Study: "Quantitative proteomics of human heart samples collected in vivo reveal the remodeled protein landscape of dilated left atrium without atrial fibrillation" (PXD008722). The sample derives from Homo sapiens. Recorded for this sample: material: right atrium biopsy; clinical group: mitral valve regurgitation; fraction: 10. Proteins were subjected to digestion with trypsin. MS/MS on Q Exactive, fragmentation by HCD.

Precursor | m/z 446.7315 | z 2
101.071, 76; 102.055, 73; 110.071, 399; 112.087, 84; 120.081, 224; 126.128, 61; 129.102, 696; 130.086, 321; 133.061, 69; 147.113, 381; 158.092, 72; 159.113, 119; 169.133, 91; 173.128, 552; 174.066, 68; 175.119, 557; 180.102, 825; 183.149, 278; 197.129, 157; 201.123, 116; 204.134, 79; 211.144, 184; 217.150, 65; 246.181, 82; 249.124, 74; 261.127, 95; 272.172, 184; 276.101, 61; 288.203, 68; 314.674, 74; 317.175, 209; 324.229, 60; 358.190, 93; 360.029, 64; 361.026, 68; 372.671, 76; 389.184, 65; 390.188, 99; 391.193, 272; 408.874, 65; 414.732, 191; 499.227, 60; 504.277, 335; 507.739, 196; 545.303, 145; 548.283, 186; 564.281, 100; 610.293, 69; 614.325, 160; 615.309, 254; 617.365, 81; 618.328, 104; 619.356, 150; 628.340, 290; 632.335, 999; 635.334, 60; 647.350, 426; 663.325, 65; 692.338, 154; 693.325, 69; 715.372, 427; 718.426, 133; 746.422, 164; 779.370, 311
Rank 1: IM[Oxidation]QLSER [very high]
PTMs: oxidation on M2
Chemical formula: C36H65N11O13S
Theoretical neutral mass: 891.4484 Da
Mass error: +0.0 ppm
Intensity explained: 35%
Bond coverage: 5 of 6
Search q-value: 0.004
Neutral mass: 891.448 Da
Interpreted peaks: Q immonium at 101.07; E immonium at 102.06; R-NH3 immonium at 112.09; y1-NH3 at 158.09; y1 at 175.12; b2-CH4SO at 197.13; b2 at 261.13; y6-CH4SO^2 at 358.19; b3 at 389.18; y6^2 at 390.19; y3 at 391.19; parent-CH4SO^2 at 414.73; y4 at 504.28; y5-H2O at 614.33; y5-NH3 at 615.31; y5 at 632.34; y6-CH4SO at 715.37; y6 at 779.37